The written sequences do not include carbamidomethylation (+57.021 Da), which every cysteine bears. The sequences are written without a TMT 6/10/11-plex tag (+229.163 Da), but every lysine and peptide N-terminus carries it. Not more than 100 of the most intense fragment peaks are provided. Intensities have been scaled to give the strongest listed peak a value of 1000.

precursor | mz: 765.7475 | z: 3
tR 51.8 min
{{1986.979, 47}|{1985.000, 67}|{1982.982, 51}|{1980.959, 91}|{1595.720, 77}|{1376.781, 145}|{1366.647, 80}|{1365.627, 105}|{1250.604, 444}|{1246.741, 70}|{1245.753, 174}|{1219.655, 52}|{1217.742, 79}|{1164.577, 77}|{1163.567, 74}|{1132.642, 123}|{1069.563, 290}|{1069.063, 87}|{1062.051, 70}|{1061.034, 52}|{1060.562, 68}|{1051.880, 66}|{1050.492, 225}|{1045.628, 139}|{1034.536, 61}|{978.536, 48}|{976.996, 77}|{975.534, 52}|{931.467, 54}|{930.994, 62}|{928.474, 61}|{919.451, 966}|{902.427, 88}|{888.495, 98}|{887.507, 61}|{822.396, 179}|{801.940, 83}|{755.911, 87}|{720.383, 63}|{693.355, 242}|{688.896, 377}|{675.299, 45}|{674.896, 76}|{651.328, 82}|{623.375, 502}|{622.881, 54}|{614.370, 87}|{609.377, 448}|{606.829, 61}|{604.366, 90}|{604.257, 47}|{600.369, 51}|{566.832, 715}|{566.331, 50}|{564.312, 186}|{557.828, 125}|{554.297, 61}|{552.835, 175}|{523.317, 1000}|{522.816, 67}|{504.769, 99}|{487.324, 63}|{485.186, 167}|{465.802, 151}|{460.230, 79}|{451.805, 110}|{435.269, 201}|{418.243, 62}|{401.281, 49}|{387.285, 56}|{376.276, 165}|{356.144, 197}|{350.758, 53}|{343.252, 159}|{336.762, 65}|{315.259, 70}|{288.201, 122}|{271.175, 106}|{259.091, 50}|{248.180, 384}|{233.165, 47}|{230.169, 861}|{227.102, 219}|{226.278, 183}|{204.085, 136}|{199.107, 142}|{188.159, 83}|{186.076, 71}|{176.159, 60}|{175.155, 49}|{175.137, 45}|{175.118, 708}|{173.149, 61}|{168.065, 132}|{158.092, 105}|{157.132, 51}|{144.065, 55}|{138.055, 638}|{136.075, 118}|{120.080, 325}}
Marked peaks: y1 +R 175.12, y2 +L 288.20, y3 +F 435.27, y4 +E 564.31, y5 +E 693.36, y6 +E 822.40, y7 +P 919.45, y7 2+ 460.23, y8 +M 1050.49, y9 +L 1163.57, y10 +S 1250.60, y11 +D 1365.63, y13 +TE 1595.72, y14 2+ +K 977.00, b1 +L 343.25, b2 2+ +K 350.76, b3 2+ +T 401.28, b4 2+ +E 465.80, b5 +D 1045.63, b5 2+ 523.32, b6 +S 1132.64, b6 2+ 566.83, b7 +L 1245.75, b7 2+ 623.38, b8 +M 1376.78, b8 2+ 688.90, b10 2+ +PE 801.94, b12 2+ +EE 930.99, y1-NH3 158.09, y2-NH3 271.18, y3-NH3 418.24, y7-NH3 902.43, b6-H2O 2+ 557.83, b7-H2O 2+ 614.37, a1 315.26, a7 1217.74, internal PE-CO 199.11, internal PE 227.10, internal EE 259.09, internal PEE 356.14, internal PEEE 485.19, imm(F) 120.08, tag ion 230.17, y9 M+1 1164.58
Peptide matches:
#1 LKTEDSLMPEEEFLR: 0.99
Molecular formula: C96[13C]8H169N21[15N]2O32S
Calculated monoisotopic mass: 2294.2234 Da
Mass error: -1.2 ppm
Matched intensity: 64%
Cleavages seen: 14 of 14
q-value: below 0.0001
Protein's organism: Homo sapiens
Precursor neutral mass: 2294.221 Da
Order not shown by the fragments: none

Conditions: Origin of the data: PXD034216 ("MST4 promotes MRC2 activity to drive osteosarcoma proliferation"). Sample species: Homo sapiens. Digested with trypsin. Mass spectrometer Orbitrap Fusion, fragmentation HCD.